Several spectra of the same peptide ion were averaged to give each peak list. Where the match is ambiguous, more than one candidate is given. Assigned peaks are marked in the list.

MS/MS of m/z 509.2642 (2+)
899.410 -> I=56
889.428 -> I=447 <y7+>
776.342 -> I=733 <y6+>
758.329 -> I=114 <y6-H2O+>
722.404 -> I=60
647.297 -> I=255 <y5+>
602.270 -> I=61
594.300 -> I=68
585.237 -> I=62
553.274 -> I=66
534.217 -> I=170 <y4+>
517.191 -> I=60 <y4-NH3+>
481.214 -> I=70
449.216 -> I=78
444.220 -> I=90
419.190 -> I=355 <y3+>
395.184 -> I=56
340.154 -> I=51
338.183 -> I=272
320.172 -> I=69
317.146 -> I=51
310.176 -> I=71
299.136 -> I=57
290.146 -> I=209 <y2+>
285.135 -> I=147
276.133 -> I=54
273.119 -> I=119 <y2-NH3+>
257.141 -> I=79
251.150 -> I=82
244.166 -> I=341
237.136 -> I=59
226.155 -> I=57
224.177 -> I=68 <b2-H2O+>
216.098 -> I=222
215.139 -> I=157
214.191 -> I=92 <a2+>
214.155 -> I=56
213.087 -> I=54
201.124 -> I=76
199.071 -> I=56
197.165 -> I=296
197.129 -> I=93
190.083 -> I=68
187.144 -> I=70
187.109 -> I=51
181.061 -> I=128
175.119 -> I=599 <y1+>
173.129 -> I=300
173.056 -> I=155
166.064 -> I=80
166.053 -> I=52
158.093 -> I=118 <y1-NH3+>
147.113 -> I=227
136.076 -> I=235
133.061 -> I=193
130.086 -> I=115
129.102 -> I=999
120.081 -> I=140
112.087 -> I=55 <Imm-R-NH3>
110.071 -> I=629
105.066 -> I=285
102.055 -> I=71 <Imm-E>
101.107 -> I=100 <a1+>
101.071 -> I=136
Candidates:
  KIEIDEDR (prob. 0.99)
Explained intensity: 34%; Cleavages seen: 7 of 7; From protein: Inner membrane protein YfdC (yfdC, P37327); Residues whose order the peaks leave open: none

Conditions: Sampled organism(s): Escherichia coli. Fragment ions were generated by HCD.